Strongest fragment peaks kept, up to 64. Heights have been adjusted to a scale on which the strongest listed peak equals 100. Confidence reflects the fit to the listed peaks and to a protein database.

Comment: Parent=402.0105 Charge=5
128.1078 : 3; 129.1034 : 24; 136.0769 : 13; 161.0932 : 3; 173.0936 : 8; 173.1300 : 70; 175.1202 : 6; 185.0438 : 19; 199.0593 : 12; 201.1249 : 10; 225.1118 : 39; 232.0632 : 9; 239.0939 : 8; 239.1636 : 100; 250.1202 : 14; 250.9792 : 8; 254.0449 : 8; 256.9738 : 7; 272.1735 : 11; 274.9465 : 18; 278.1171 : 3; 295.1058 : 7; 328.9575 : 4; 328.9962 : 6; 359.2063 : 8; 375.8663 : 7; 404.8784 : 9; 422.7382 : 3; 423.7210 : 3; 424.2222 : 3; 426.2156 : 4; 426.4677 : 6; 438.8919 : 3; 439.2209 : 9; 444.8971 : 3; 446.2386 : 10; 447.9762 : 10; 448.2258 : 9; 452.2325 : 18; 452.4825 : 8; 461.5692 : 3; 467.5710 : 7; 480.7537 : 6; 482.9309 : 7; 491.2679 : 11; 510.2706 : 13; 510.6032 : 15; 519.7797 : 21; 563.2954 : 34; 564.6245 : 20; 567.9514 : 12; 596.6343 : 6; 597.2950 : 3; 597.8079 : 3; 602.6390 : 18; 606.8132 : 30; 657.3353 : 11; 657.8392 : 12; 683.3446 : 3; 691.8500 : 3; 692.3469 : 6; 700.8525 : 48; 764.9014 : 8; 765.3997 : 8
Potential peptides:
- SLNYKSTSSGHREISSPR - 99%
Modifications: none
Chemical formula: C83H136N28O30
Monoisotopic mass: 2004.9977 Da
Precursor mass error: +9.2 ppm
Matched intensity: 51%
Bonds covered: 14 of 17
From protein: Zinc finger CCCH-type antiviral protein 1 (ZC3HAV1, Q7Z2W4)
Organism: Homo sapiens
Order not shown by the fragments: S1-L2, R12-I14
What each peak is: imm. Y at 136.08, a2 at 173.13, y1 at 175.12, b2 at 201.12, internal NY-CO at 250.12, y2 at 272.17, internal NY at 278.12, y3 at 359.21, y10 3+ at 375.87, y11 3+ at 404.88, y7 2+ at 422.74, y4 at 446.24, y13 3+ at 467.57, y8 2+ at 491.27, y14 3+ at 510.27, y14 3+ M+1 at 510.60, y9 2+ at 519.78, y10 2+ at 563.30, y15 3+ at 564.62, y11-H2O 2+ at 597.81, y16 3+ at 602.64, y11 2+ at 606.81, y12 2+ at 657.34, y12 2+ M+1 at 657.84, y13-H2O 2+ at 691.85, y13 2+ at 700.85, y14 2+ at 764.90, y14 2+ M+1 at 765.40

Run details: Species: Homo sapiens. Proteins were cut into peptides with trypsin. Precursor fragmentation: HCD.